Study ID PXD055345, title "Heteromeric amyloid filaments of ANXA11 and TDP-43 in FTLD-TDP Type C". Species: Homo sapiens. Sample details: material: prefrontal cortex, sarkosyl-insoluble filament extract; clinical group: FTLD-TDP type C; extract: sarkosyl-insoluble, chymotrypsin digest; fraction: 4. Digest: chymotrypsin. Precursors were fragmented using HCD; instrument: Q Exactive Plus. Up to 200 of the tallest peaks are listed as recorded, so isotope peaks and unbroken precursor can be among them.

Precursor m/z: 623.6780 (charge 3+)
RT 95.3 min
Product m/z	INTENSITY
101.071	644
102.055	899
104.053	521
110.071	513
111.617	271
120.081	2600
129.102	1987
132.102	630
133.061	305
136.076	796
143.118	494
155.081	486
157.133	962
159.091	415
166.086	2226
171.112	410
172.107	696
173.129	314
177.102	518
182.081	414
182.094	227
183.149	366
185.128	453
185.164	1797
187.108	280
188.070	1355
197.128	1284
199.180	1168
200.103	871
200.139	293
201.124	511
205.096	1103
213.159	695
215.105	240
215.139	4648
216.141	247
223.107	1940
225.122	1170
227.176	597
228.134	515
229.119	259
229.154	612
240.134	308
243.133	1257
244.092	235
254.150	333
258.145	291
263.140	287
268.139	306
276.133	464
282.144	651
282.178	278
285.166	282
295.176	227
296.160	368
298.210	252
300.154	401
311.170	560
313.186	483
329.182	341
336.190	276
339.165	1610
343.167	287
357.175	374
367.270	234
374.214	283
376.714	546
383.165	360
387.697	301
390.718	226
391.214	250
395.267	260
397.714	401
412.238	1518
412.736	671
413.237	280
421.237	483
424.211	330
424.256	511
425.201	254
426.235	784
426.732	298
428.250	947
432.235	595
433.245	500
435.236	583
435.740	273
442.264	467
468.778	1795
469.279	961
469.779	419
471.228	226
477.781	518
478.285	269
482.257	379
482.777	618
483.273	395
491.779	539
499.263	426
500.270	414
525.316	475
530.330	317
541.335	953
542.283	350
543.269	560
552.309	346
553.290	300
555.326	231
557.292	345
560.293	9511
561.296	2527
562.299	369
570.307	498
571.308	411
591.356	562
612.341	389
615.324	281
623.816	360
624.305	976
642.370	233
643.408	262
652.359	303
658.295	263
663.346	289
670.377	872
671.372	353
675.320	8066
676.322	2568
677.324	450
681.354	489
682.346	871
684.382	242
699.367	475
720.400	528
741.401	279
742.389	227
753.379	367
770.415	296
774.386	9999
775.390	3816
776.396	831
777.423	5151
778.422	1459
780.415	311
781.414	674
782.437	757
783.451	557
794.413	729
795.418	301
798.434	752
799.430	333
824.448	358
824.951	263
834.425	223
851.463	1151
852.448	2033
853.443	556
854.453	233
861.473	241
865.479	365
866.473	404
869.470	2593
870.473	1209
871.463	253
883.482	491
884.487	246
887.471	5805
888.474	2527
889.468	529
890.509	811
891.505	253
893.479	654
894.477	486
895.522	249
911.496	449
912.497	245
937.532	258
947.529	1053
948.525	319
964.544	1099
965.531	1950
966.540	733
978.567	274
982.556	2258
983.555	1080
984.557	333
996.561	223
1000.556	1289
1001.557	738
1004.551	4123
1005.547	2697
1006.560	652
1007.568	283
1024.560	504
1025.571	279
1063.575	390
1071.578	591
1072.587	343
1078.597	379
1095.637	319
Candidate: QALEKEVAIIVDQRAW
Assignment confidence: 99%
Modified residues: none; Calculated monoisotopic mass: 1868.0156 Da; Error: -1.8 ppm; Cleavages seen: 12 of 15; Residues whose order the peaks leave open: Q1-A2, E4-E6
Interpreted peaks:
774.39 y6+
560.29 y4+
675.32 y5+
887.47 y7+
215.14 internal-LE-CO
775.39 y6+ isotope
869.47 b8+
676.32 y5+ isotope
561.30 y4+ isotope
888.47 y7+ isotope
982.56 b9+
852.45 b8-NH3+
965.53 b9-NH3+
185.16 internal-IV-CO
1000.56 y8+
243.13 internal-LE
870.47 b8+ isotope
225.12 internal-LE-H2O
199.18 internal-II-CO
851.46 b8-H2O+
205.10 y1+
964.54 b9-H2O+
983.56 b9+ isotope
157.13 internal-AL-CO
428.25 internal-KEVA
102.06 E immonium
200.10 b2+
776.40 y6+ 2nd isotope
426.24 b8-H2O++
798.43 b7+
1001.56 y8+ isotope
966.54 b9-NH3+ isotope
172.11 a2+
213.16 internal-IV
781.41 b7-NH3+
282.14 internal-EVA-H2O
101.07 a1+
482.78 b9-H2O++
227.18 internal-II
432.24 y3+
435.24 b8++
543.27 y4-NH3+
491.78 b9++
201.12 internal-EV-CO
143.12 internal-VA-CO
681.35 b6-H2O+
313.19 b3+
699.37 b6+
442.26 internal-ALEK
276.13 y2+
185.13 internal-AL
677.32 y5+ 2nd isotope
499.26 internal-VDQR
159.09 W immonium
500.27 internal-LEKE
171.11 internal-VA
300.15 internal-EVA
562.30 y4+ 2nd isotope
296.16 b3-NH3+
824.45 b15-NH3++
671.37 a6+
542.28 y4-H2O+
552.31 b5-H2O+
984.56 b9+ 2nd isotope
1095.64 b10+
240.13 internal-EK-H2O
387.70 y6++
770.42 y13-NH3++
258.15 internal-EK
285.17 internal-QR
413.24 internal-EVAI
435.74 b8++ isotope
658.30 y5-NH3+
824.95 b15-NH3++ isotope
229.12 internal-EV
425.20 b4-NH3+
298.21 internal-AII
216.14 internal-LE-CO isotope
244.09 internal-DQ
182.09 b2-H2O+
295.18 b3-H2O+
390.72 b7-H2O++
471.23 internal-DQRA